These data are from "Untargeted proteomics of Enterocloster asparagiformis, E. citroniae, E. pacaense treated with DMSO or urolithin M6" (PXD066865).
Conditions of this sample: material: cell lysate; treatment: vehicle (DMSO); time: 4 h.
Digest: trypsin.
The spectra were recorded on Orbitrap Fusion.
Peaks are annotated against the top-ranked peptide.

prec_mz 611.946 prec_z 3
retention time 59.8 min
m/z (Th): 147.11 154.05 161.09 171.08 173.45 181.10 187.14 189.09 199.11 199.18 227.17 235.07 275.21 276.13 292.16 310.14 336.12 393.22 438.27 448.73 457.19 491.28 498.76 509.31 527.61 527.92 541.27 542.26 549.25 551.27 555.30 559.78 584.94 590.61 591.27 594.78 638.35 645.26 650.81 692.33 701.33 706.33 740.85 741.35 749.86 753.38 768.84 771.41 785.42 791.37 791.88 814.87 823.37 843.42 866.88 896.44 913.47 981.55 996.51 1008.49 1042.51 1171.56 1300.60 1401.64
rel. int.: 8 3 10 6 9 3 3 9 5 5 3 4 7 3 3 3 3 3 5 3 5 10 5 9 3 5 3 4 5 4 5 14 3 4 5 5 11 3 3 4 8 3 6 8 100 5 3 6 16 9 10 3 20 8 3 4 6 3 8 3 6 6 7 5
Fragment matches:
147.11 → y1 +K
275.21 → y2 +K
438.27 → y3 +Y
509.31 → y4 +A
638.35 → y5 +E
785.42 → y6 +F
393.22 → y6++
913.47 → y7 +Q
1042.51 → y8 +E
1171.56 → y9 +E
1300.60 → y10 +E
650.81 → y10++
1401.64 → y11 +T
701.33 → y11++
749.86 → y12++ +P
823.37 → y13++ +M[Oxidation]
549.25 → y13+++
866.88 → y14++ +S
189.09 → b2 +TS
336.12 → b3 +M[Oxidation]
896.44 → y7-NH3
448.73 → y7-NH3++
692.33 → y11-H2O++
740.85 → y12-H2O++
741.35 → y12-NH3++
791.37 → y13-CH4SO++
814.87 → y13-NH3++
171.08 → b2-H2O
645.26 → b6-H2O
161.09 → a2
590.61 → p-CH4SO+++
181.10 → internal PT-H2O
199.11 → internal PT
235.07 → internal SM[Oxidation]
276.13 → internal QF
292.16 → internal YK
457.19 → internal PTEE
791.88 → y13-CH4SO++ iso1
Proposed sequence: TSM[Oxidation]PTEEEQFEAYKK [0.99]
Modified residues: oxidation on M3 | Elemental formula: C79H120N18O30S | Monoisotopic mass: 1832.8138 Da | Matched intensity: 71% | Protein: Phosphoenolpyruvate-protein phosphotransferase (ptsI, C0D234) | Position in protein: 303-317 | Species: [Clostridium] asparagiforme | Order taken from the database: none